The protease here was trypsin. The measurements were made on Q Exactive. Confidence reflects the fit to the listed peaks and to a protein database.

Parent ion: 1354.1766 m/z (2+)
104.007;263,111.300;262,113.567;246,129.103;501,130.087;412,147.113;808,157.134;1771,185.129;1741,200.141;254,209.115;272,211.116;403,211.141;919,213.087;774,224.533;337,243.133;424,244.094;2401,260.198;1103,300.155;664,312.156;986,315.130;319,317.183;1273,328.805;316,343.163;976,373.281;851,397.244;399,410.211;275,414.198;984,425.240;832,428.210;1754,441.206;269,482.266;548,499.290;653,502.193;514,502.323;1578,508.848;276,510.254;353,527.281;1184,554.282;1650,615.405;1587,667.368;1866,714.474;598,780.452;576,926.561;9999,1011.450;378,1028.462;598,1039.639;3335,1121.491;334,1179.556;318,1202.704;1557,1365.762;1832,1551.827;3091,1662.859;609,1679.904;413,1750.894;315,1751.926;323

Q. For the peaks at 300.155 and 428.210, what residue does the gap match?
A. That is a gap of 128.055, so it matches glutamine (Q) (residue mass 128.059).

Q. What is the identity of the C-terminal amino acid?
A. K, lysine.

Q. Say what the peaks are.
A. y1 (147.113); y2 (260.198); y3 (373.281); y4 (502.323); y5 (615.405); y6 (714.474); y8 (926.561); y9 (1039.639); y10 (1202.704); y11 (1365.762); y13 (1551.827); y14 (1679.904); b2 (185.129); b3 (300.155); b4 (428.210); b5 (527.281); b10 (1028.462); y1-H2O (129.103); y1-NH3 (130.087); y14-NH3 (1662.859); b5-NH3 (510.254); b10-NH3 (1011.450); a2 (157.134); a5 (499.290); internal PD (213.087); internal IE (243.133); internal DQ (244.094); internal PDV (312.156); internal QGE (315.130); internal DQV (343.163); internal LPDV (425.240); internal PDVIE (554.282); internal PDVIEI (667.368)

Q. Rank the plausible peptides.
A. AIDQVSNDNAQGEYYLPDVIEILK (prob. 99%)

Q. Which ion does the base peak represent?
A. It is y8 at m/z 926.561: the last 8 residues (PDVIEILK), charge 1+.